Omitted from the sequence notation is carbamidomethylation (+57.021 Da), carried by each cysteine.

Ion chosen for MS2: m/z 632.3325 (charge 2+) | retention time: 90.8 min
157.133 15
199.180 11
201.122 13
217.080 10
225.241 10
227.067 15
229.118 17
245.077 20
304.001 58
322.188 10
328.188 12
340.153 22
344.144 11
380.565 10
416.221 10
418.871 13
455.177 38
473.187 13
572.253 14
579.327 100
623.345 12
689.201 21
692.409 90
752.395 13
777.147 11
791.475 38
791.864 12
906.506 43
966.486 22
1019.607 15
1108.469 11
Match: EDLDVIGLSFR
Estimated probability: 65%
Also possible: EDLDVLGLSFR (35%)
These differ only by I and L, which have the same mass.
Neutral mass: 1262.650 Da
Ions assigned (first sequence): {"y5": 579.33, "y6": 692.41, "y8": 906.51, "b4-H2O": 455.18, "y7": 791.48, "b3-H2O": 340.15, "b2": 245.08, "int. DL": 229.12, "b2-H2O": 227.07, "b5": 572.25, "int. LS": 201.12, "b4": 473.19, "int. LDV": 328.19, "int. DLD": 344.14, "y2": 322.19, "a2": 217.08}

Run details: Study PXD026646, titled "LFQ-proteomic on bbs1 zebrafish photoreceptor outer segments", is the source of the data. Sample: Danio rerio. Recorded for this sample: material: photoreceptor outer segments (retina); genotype: bbs1 knockout; time: adult, 5 months; extract: sucrose gradient enriched outer segments. Enzyme: trypsin. The instrument was Q Exactive HF, and the fragmentation method was HCD.